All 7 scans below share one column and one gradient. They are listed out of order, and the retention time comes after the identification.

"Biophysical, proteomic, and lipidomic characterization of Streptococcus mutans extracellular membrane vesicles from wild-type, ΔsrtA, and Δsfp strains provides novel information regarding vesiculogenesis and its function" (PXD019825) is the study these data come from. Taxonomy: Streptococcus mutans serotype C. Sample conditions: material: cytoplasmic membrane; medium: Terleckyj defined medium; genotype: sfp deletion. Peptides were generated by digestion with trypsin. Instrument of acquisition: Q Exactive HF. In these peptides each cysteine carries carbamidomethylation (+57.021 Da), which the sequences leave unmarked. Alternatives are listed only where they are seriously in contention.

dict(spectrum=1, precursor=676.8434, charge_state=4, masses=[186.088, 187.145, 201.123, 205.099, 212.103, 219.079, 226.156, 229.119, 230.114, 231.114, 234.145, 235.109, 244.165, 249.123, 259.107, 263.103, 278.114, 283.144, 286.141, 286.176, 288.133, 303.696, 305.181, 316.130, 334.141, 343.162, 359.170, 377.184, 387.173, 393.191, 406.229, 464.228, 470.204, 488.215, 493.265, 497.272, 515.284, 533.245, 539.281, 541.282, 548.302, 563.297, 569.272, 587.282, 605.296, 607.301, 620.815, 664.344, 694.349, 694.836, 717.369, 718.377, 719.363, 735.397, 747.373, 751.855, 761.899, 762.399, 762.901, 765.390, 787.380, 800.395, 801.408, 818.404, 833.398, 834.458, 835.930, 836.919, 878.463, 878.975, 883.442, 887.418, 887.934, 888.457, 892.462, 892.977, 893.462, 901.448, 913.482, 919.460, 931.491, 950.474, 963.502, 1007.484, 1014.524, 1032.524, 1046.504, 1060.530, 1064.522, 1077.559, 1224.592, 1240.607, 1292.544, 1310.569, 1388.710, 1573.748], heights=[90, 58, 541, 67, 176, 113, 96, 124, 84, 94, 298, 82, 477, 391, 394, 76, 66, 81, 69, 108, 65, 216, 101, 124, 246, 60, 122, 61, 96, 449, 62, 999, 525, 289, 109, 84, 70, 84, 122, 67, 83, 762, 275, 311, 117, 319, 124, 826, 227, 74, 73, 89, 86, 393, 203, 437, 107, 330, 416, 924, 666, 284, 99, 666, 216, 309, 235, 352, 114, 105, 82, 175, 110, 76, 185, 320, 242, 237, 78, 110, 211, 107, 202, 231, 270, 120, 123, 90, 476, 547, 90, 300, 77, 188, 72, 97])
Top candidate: IATMKGDTITVADFYNEVKNSTASK [secure]
Assignments: y2 = 234.145, y3 = 305.181, y4 = 406.229, y5 = 493.265, y6 = 607.301, y7 = 735.397, y8 = 834.458, y9 = 963.502, y10 = 1077.559, y10^2 = 539.281, y11 = 1240.607, y11^2 = 620.815, y12^2 = 694.349, y13^2 = 751.855, y14 = 1573.748, y14^2 = 787.380, y15^2 = 836.919, b3 = 286.176, b7 = 717.369, b8 = 818.404, b9 = 931.491, b10 = 1032.524, y7-17 = 718.377, y10-17 = 1060.530, b8-18 = 800.395, b9-18 = 913.482, b10-18 = 1014.524, int(VAD) = 286.141, int(NEV) = 343.162
Looks chimeric with: EFGATVIDMGGGQTTVASMR/3 at m/z 676.66, with b3 = 334.141, y3 = 393.191, y4 = 464.228, y5 = 563.297, b6 = 605.296, y6 = 664.344, y7 = 765.390, b8 = 833.398, y9 = 950.474
Eluted at 83.2 min

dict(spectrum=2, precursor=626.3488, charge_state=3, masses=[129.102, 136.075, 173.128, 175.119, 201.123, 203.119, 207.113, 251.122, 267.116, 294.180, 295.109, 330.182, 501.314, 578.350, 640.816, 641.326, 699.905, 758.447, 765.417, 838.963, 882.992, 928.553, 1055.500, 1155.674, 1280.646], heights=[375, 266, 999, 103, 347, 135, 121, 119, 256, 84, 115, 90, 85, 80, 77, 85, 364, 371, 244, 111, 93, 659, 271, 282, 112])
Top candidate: ISFMSGVNLGIKEVVQR [secure]
Assignments: y1 = 175.119, y4 = 501.314, y6 = 758.447, y8 = 928.553, y10 = 1155.674, y10^2 = 578.350, y13^2 = 699.905, y14^2 = 765.417, y15^2 = 838.963, b2 = 201.123, b3-18 = 330.182, a2 = 173.128
Eluted at 89.1 min

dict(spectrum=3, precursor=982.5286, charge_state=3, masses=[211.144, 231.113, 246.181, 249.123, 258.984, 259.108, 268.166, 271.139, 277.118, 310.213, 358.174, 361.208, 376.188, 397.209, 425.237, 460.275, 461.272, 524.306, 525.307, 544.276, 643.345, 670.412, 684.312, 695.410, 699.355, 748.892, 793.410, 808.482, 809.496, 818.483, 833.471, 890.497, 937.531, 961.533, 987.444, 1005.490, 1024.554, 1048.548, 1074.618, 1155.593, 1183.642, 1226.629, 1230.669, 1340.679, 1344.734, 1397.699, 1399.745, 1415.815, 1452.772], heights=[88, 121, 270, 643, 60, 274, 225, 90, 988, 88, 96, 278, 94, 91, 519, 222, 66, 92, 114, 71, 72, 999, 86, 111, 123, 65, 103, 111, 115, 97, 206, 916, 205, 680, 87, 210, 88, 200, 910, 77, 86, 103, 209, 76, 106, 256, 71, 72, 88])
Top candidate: EFVPAVEKGLIESMANGVLAGYPIVDVK [secure]
Assignments: y2 = 246.181, y3 = 361.208, y4 = 460.275, y6 = 670.412, y7 = 833.471, y8 = 890.497, y9 = 961.533, y10 = 1074.618, b2 = 277.118, b3 = 376.188, b5 = 544.276, b6 = 643.345, b13 = 1399.745, b2-18 = 259.108, b3-18 = 358.174, b21-17^2 = 1048.548, a2 = 249.123, int(PI) = 211.144, int(VPA) = 268.166, int(NGV) = 271.139, int(PIV) = 310.213, int(PAVE) = 397.209, int(PIVD) = 425.237, int(PIVDV) = 524.306
Eluted at 134.3 min

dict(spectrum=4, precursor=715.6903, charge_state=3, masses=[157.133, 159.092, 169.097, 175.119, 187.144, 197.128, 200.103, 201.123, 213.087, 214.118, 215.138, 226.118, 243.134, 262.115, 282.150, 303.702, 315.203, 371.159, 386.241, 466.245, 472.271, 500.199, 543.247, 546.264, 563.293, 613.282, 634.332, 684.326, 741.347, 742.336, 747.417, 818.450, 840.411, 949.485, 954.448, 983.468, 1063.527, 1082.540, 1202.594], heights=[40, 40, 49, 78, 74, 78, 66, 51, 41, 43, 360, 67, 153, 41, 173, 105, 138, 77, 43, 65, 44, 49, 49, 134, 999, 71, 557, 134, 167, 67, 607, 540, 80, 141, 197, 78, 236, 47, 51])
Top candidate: ELPASDELAGVNMALAPGAYR [secure]
Assignments: y1 = 175.119, y4 = 466.245, y5 = 563.293, y5^2 = 282.150, y6 = 634.332, y7 = 747.417, y8 = 818.450, y9 = 949.485, y10 = 1063.527, b2 = 243.134, b6 = 613.282, b10 = 983.468, b11 = 1082.540, y5-17 = 546.264, y12-17 = 1202.594, a2 = 215.138, int(PA) = 169.097, int(VN) = 214.118, int(APG) = 226.118, int(PASD) = 371.159, int(PASDE) = 500.199
Eluted at 96.3 min

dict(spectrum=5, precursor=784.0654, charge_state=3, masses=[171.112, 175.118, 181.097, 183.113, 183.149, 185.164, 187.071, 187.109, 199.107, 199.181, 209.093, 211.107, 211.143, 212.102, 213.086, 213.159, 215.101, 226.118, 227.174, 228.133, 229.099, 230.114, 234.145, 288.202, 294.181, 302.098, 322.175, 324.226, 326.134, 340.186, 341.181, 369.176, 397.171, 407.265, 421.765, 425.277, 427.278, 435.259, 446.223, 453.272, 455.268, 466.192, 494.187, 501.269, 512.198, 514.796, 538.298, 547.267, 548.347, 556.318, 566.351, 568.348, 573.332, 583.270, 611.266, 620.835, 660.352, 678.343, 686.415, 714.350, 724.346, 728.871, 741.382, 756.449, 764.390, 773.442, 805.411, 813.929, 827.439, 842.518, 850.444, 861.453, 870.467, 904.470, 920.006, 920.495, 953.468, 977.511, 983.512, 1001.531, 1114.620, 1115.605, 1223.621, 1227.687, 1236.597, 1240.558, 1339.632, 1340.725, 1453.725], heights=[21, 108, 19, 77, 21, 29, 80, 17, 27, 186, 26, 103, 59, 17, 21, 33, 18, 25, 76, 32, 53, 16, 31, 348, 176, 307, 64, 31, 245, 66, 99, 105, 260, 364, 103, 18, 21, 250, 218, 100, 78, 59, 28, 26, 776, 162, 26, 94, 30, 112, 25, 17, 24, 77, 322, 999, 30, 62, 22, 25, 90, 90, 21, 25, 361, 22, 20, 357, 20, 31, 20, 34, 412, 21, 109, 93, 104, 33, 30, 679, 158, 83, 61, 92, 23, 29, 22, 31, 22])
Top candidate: [Gln->pyro-Glu]-QVDADVLVATDPDADRLGVEIR [secure]
Assignments: y1 = 175.118, y2 = 288.202, y5 = 573.332, y6 = 686.415, y7 = 842.518, y7^2 = 421.765, y9^2 = 514.796, y11^2 = 620.835, y12^2 = 678.343, y13^2 = 728.871, y14^2 = 764.390, y15^2 = 813.929, y16^2 = 870.467, y17^2 = 920.006, y18^2 = 977.511, b2 = 211.107, b3 = 326.134, b4 = 397.171, b5 = 512.198, b6 = 611.266, b7 = 724.346, y16-18^2 = 861.453, b5-18 = 494.187, b8-18 = 805.411, a2 = 183.113, a4 = 369.176, a6 = 583.270, int(VA) = 171.112, int(VL-28) = 185.164, int(DA) = 187.071, int(VD-28) = 187.109, int(DP) = 213.086, int(VL) = 213.159, int(VD) = 215.101, int(DAD) = 302.098
Eluted at 107.2 min

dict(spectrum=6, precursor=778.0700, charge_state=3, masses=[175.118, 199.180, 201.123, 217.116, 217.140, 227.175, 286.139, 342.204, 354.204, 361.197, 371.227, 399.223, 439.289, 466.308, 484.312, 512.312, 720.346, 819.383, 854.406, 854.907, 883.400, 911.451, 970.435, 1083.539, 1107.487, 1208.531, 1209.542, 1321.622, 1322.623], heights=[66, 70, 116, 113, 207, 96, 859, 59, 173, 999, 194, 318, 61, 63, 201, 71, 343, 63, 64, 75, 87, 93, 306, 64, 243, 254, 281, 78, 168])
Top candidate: LGDLLLASEVITHSYPFDWR [secure]
Assignments: y1 = 175.118, y2 = 361.197, y5 = 720.346, y6 = 883.400, y7 = 970.435, y8 = 1107.487, y9 = 1208.531, y10 = 1321.622, y14^2 = 854.406, b3 = 286.139, b4 = 399.223, b5 = 512.312, a4 = 371.227, a5 = 484.312, int(LL-28) = 199.180, int(LL) = 227.175, y14^2+i = 854.907, y9+i = 1209.542
Eluted at 129.9 min

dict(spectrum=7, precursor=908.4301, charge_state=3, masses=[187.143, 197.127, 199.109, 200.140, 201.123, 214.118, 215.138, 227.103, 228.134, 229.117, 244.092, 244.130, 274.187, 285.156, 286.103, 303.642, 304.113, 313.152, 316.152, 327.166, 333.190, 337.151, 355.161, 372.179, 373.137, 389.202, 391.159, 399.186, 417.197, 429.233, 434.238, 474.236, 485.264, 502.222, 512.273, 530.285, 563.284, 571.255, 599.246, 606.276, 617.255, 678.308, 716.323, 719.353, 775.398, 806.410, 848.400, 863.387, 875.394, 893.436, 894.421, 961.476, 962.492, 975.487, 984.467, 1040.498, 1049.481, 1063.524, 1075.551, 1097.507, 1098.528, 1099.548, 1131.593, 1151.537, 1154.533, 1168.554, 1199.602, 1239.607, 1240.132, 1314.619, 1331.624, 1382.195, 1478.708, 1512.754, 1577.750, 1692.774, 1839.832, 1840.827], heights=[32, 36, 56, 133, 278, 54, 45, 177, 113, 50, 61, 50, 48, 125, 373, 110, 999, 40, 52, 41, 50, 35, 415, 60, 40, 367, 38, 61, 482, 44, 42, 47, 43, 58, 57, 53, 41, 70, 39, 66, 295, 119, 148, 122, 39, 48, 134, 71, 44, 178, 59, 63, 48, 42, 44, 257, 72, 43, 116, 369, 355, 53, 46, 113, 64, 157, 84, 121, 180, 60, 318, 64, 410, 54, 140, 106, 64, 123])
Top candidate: TSDILPEQFDVFYQFSKDETWK [secure]
Assignments: y2 = 333.190, y3 = 434.238, y4 = 563.284, y5 = 678.308, y6 = 806.410, y7 = 893.436, y8 = 1040.498, y9 = 1168.554, y10 = 1331.624, y11 = 1478.708, y12 = 1577.750, y13 = 1692.774, y14 = 1839.832, y15^2 = 984.467, y17^2 = 1097.507, b3 = 304.113, b4 = 417.197, b5 = 530.285, y9-17 = 1151.537, y10-17 = 1314.619, b3-18 = 286.103, b4-18 = 399.186, b5-18 = 512.273, a4 = 389.202, int(PE-28) = 199.109, int(DI-28) = 201.123, int(PE) = 227.103, int(DI) = 229.117, int(KD) = 244.130, int(SDI) = 316.152, int(PEQ-18) = 337.151, int(PEQ) = 355.161, int(QFD) = 391.159, int(SDIL) = 429.233, int(PEQFD) = 617.255, int(PEQFDV) = 716.323, y14+i = 1840.827
Eluted at 121.1 min